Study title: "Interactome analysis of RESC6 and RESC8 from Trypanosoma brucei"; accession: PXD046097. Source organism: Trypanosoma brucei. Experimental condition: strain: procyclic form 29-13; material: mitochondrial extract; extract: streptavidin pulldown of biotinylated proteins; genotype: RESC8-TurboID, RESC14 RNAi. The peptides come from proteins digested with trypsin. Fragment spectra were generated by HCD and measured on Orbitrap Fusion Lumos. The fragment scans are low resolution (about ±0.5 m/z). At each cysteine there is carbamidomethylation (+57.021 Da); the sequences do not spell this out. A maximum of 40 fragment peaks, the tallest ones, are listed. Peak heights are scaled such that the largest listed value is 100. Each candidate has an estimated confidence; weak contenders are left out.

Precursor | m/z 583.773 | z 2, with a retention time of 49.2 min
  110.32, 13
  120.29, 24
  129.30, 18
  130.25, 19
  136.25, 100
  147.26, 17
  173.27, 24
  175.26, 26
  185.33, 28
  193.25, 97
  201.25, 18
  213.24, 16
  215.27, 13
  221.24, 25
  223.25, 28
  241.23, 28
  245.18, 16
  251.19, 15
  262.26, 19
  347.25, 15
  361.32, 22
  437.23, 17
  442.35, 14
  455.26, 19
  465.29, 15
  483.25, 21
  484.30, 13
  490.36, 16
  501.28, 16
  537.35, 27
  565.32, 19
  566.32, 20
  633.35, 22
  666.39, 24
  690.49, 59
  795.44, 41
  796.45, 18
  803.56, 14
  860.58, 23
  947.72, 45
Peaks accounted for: 175.26 is y(1) +R | 537.35 is y(4) +SFQ | 666.39 is y(5) +E | 795.44 is y(6) +E | 130.25 is b(1) +(ac)-S | 501.28 is b(4) +EIE | 241.23 is b(2)-H2O | 483.25 is b(4)-H2O | 120.29 is imm(F) | 796.45 is y(6) iso1
Sequence: (ac)-SEIEESFQR
Reliability: secure
PTMs: acetylation on the N-terminus; Chemical formula: C49H75N13O20; Backbone bonds with an ion: 5 of 8; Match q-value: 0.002; Protein's organism: Trypanosoma brucei; Measured neutral mass: 1165.531 Da; Order not shown by the fragments: E2-I3, S6-Q8